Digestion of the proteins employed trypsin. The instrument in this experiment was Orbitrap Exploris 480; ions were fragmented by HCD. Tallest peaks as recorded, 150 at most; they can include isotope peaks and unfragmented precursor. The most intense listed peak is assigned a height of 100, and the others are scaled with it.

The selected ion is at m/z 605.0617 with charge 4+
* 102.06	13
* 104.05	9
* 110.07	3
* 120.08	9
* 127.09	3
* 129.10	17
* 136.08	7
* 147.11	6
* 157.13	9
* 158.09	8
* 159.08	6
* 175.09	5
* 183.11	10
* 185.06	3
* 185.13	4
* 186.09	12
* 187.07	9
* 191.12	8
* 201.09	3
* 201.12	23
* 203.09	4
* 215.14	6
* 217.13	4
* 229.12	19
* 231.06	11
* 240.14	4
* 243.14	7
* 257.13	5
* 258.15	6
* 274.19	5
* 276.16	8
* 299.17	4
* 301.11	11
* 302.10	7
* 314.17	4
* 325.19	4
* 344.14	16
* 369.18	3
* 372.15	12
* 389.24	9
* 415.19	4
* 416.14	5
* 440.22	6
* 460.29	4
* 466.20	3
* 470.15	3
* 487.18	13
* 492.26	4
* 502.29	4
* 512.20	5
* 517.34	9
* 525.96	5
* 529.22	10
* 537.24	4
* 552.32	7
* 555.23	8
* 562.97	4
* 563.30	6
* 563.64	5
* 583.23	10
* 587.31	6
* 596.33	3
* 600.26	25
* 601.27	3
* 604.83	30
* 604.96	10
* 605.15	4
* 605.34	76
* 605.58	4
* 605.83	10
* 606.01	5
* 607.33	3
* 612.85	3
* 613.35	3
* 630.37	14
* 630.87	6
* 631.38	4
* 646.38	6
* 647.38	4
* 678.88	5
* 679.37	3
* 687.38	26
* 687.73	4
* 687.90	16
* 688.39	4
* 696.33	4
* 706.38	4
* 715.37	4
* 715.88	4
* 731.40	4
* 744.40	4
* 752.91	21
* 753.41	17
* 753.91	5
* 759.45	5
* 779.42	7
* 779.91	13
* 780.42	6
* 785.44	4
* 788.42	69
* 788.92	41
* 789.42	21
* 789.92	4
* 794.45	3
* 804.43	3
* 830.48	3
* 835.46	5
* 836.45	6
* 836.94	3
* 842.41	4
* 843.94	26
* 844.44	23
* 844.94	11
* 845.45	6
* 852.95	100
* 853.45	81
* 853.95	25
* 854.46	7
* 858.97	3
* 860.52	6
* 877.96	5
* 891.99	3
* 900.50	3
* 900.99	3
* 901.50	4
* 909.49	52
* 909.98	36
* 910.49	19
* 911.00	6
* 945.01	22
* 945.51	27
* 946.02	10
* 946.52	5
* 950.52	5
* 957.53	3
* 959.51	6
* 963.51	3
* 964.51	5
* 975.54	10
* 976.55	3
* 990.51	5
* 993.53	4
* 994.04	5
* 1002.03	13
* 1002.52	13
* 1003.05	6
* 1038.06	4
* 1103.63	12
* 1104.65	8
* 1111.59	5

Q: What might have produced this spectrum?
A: LDDANALEAMNGVKDTLEKLEK, 99%

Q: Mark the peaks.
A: 147.11 = y1+, 276.16 = y2+, 389.24 = y3+, 517.34 = y4+, 646.38 = y5+, 759.45 = y6+, 860.52 = y7+, 975.54 = y8+, 1103.63 = y9+, 552.32 = y9++, 630.37 = y11++, 687.38 = y12++, 752.91 = y13++, 788.42 = y14++, 525.96 = y14+++, 852.95 = y15++, 909.49 = y16++, 945.01 = y17++, 1002.03 = y18++, 229.12 = b2+, 344.14 = b3+, 415.19 = b4+, 529.22 = b5+, 600.26 = b6+, 129.10 = y1-H2O+, 258.15 = y2-H2O+, 957.53 = y8-H2O+, 678.88 = y12-NH3++, 744.40 = y13-NH3++, 779.42 = y14-H2O++, 779.91 = y14-NH3++, 843.94 = y15-H2O++, 900.50 = y16-H2O++, 993.53 = y18-NH3++, 512.20 = b5-NH3+, 583.23 = b6-NH3+, 696.33 = b7-NH3+, 201.12 = a2+, 157.13 = AL-CO internal, 158.09 = AN-CO internal, 159.08 = DA-CO internal, 175.09 = AM-CO internal, 185.13 = AL internal, 186.09 = AN internal, 187.07 = DA internal, 201.09 = EA internal, 203.09 = AM internal, 215.14 = TL internal, 231.06 = DD internal, 243.14 = LE internal, 257.13 = ANA internal, 299.17 = NAL internal, 301.11 = DAN internal, 314.17 = ALE internal, 372.15 = DANA internal, 416.14 = DDAN internal, 102.06 = immonium E, 104.05 = immonium M, 601.27 = b6+ M+1, 630.87 = y11++ M+1, 647.38 = y5+ M+1, 753.41 = y13++ M+1, 753.91 = y13++ M+2, 780.42 = y14-NH3++ M+1, 788.92 = y14++ M+1, 789.42 = y14++ M+2, 789.92 = y14++ M+3, 844.44 = y15-H2O++ M+1, 844.94 = y15-H2O++ M+2, 845.45 = y15-H2O++ M+3, 853.45 = y15++ M+1, 853.95 = y15++ M+2, 900.99 = y16-H2O++ M+1, 901.50 = y16-H2O++ M+2, 909.98 = y16++ M+1, 910.49 = y16++ M+2, 945.51 = y17++ M+1, 946.02 = y17++ M+2, 946.52 = y17++ M+3

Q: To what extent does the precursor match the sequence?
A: Referenced to the computed m/z of 605.0612, the error is +0.9 ppm.

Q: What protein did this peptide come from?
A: Transporter, hydrophobe/amphiphile efflux-1 (HAE1) family (Amuc_2030, B2UP69), residues 292 to 313.

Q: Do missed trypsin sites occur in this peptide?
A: Yes, 2; the enzyme did not cut after K14 and K19.